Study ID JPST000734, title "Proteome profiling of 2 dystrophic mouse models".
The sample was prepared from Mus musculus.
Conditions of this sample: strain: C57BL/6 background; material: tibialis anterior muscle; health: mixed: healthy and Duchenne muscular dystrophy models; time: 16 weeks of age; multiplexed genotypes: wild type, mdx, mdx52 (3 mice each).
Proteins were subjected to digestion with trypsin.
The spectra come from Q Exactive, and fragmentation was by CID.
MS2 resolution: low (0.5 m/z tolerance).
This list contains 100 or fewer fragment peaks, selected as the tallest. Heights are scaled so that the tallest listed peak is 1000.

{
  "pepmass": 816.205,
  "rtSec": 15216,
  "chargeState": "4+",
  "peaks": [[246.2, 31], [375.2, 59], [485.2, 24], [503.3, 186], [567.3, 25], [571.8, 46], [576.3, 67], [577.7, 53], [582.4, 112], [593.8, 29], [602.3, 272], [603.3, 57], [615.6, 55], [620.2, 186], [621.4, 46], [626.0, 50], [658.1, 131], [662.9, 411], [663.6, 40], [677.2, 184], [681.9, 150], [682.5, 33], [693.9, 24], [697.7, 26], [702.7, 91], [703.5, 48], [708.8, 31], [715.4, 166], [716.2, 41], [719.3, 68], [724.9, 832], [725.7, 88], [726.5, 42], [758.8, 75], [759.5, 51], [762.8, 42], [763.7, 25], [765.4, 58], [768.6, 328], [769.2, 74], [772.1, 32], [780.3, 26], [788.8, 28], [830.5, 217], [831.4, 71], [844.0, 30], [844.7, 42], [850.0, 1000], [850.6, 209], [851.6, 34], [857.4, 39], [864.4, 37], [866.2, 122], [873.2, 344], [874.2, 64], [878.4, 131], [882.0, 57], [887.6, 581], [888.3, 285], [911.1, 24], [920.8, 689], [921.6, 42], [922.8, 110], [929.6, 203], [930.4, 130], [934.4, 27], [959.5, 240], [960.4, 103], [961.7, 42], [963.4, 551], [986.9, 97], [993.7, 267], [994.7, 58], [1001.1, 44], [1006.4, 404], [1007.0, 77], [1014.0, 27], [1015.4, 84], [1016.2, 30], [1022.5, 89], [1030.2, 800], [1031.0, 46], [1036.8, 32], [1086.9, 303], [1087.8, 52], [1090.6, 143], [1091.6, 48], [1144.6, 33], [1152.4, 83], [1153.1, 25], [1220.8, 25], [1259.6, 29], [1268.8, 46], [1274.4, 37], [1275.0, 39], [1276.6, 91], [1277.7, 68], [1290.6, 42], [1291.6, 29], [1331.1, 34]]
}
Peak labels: no ion series assigned
Match: unknown